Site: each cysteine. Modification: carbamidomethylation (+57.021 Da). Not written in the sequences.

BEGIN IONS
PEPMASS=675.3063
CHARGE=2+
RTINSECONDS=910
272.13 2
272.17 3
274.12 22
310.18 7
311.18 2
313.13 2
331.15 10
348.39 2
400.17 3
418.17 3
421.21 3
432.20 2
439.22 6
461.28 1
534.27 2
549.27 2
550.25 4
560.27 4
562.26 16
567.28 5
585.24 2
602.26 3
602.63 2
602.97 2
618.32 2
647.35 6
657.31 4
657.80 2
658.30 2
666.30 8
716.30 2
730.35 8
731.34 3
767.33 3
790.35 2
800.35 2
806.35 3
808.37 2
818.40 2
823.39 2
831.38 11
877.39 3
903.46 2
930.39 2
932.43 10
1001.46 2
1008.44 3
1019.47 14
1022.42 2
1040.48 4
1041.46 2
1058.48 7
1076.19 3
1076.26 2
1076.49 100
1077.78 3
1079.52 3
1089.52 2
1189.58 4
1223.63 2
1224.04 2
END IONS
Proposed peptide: CIGSTTYQEYK - very high, 99%
Mass error: +0.8 ppm | Protein's organism: Myxococcus xanthus | Order not fixed by the main ion series: Y10-K11
Peak assignments:
274.12  b2
310.18  y2
313.13  b3-H2O
331.15  b3
400.17  b4-H2O
418.17  b4
421.21  y3-H2O
439.22  y3
549.27  y4-H2O
550.25  y4-NH3
567.28  y4
602.26  b6-H2O
666.30  parent-H2O 2+
730.35  y5
831.38  y6
932.43  y7
1001.46  y8-H2O
1019.47  y8
1022.42  b9-H2O
1058.48  y9-H2O
1076.49  y9
1189.58  y10

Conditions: Species sampled: Myxococcus xanthus DK 1622. Experimental condition: strain: DK1622 background; material: cells. Protein digestion was performed with trypsin. Acquisition: HCD on Orbitrap Exploris 480.